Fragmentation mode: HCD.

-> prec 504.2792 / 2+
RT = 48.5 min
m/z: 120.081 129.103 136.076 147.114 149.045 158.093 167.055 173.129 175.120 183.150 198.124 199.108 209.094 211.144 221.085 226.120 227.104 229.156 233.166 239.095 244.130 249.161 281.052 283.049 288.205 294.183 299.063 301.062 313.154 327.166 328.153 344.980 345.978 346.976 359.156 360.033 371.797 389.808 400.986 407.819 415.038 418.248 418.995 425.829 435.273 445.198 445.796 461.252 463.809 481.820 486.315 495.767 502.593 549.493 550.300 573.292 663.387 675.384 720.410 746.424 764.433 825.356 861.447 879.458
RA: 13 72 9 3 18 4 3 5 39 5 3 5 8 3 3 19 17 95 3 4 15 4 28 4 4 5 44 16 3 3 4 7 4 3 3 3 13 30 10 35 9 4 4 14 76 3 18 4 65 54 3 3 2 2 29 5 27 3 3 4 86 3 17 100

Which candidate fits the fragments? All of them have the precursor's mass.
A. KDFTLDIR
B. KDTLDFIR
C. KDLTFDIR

Candidate B. In terms of matched b and y ions, the counts are 5 for A, 9 for B and 6 for C.

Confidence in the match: 0.99
Peaks accounted for: 175.120 -> y1 +R, 288.205 -> y2 +I, 435.273 -> y3 +F, 550.300 -> y4 +D, 663.387 -> y5 +L, 764.433 -> y6 +T, 879.458 -> y7 +D, 244.130 -> b2 +KD, 573.292 -> b5 +TLD, 158.093 -> y1-NH3, 418.248 -> y3-NH3, 746.424 -> y6-H2O, 861.447 -> y7-H2O, 226.120 -> b2-H2O, 227.104 -> b2-NH3, 327.166 -> b3-H2O, 328.153 -> b3-NH3, 495.767 -> precursor-NH3^2+, 445.198 -> int(DTLD), 120.081 -> immonium F